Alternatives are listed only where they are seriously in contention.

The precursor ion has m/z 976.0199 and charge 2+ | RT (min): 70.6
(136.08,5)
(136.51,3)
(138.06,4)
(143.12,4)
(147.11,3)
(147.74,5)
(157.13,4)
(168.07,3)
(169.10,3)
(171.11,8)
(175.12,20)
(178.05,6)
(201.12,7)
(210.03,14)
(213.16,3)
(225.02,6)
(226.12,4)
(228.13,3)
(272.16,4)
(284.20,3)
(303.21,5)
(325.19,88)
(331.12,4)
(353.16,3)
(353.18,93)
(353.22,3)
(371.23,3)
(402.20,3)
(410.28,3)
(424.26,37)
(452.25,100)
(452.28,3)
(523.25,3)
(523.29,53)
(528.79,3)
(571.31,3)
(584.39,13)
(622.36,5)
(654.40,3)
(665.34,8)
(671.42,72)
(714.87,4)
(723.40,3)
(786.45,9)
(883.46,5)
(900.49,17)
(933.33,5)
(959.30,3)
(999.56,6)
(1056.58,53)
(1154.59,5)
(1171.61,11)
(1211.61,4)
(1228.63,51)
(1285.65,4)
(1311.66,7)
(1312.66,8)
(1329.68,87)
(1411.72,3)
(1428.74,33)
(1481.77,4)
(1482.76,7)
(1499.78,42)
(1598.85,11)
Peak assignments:
175.12  y1
303.21  y2
584.39  y5
671.42  y6
786.45  y7
900.49  y8
999.56  y9
1056.58  y10
528.79  y10^2
1171.61  y11
1228.63  y12
1329.68  y13
665.34  y13^2
1428.74  y14
714.87  y14^2
1499.78  y15
1598.85  y16
353.18  b4
452.25  b5
523.29  b6
622.36  b7
723.40  b8
654.40  y6-NH3
883.46  y8-NH3
1154.59  y11-NH3
1211.61  y12-NH3
1311.66  y13-H2O
1312.66  y13-NH3
1411.72  y14-NH3
1481.77  y15-H2O
1482.76  y15-NH3
325.19  a4
424.26  a5
143.12  VA-CO internal
169.10  PA internal
171.11  VA internal
201.12  VT internal
213.16  IV internal
272.16  AVT internal
284.20  AIV internal
331.12  TGDG internal
371.23  VAVT internal
410.28  PALK internal
Sequence: [Gln->pyro-Glu]-QGAIVAVTGDGVNDSPALKR
Posterior probability: 0.99
PTMs: cyclisation to pyroglutamate on the N-terminus
Precursor mass error: +4.2 ppm
Bond coverage: 14 of 19
Neutral mass: 1950.025 Da

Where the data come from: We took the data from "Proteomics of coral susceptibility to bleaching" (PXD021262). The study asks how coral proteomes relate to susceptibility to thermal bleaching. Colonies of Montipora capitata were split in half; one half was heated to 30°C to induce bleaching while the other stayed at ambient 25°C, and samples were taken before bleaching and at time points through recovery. Conditions of this sample: organism: Montipora capitata; material: coral tissue and skeletal matrix. The protease here was trypsin. Instrument: Q Exactive; fragmentation: HCD.